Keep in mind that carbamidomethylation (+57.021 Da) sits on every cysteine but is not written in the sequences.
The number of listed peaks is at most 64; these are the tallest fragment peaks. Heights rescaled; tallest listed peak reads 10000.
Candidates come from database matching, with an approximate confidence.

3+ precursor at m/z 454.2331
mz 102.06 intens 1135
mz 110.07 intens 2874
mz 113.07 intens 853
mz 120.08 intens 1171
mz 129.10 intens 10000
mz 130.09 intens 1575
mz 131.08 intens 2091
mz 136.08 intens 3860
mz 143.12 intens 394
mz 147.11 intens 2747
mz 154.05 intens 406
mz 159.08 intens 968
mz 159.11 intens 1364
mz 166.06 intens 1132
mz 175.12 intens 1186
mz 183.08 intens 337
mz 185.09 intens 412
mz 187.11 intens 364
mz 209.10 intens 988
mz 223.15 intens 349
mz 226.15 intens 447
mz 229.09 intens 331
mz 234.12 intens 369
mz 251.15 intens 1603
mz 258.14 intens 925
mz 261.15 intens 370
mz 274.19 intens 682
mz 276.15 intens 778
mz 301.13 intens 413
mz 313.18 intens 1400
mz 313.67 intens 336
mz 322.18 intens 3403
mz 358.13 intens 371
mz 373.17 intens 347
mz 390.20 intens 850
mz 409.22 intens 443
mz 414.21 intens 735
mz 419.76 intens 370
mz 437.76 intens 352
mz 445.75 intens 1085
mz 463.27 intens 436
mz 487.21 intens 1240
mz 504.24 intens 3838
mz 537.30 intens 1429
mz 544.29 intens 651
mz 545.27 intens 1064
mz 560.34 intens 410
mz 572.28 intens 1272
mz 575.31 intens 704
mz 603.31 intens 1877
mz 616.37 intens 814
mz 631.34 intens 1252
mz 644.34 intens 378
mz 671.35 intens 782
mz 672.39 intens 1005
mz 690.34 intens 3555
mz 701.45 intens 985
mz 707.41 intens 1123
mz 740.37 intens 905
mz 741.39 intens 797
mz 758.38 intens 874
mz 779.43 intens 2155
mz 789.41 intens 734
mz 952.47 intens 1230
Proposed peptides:
1) GTIHYVSVNNEK: very high, 99%
Modified residues: none
Elemental formula: C59H93N17O20
Monoisotopic mass: 1359.6783 Da
Error: -0.6 ppm
Explained intensity: 65%
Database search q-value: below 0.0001
Source protein: Uncharacterized protein (100123179, A0A7M7G9G1)
Measured neutral mass: 1359.677 Da
Order not fixed by the main ion series: G1-T2
Ions assigned:
mz,ion
102.06,Imm-E
110.07,Imm-H
129.10,y1-H2O
130.09,y1-NH3
131.08,a2
136.08,Imm-Y
147.11,y1
159.08,b2
159.11,VS-CO internal
187.11,VS internal
223.15,IH-CO internal
229.09,NN internal
251.15,IH internal
258.14,y2-H2O
276.15,y2
301.13,HY internal
358.13,NNE internal
373.17,y3-NH3
390.20,y3
409.22,b4
414.21,IHY internal
487.21,y4-NH3
504.24,y4
545.27,y9 2+
572.28,b5
603.31,y5
671.35,b6
690.34,y6
740.37,b7-H2O
758.38,b7
789.41,y7
952.47,y8

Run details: Species: Nasonia vitripennis. Proteins were cut into peptides with trypsin. Which instrument? Q Exactive HF.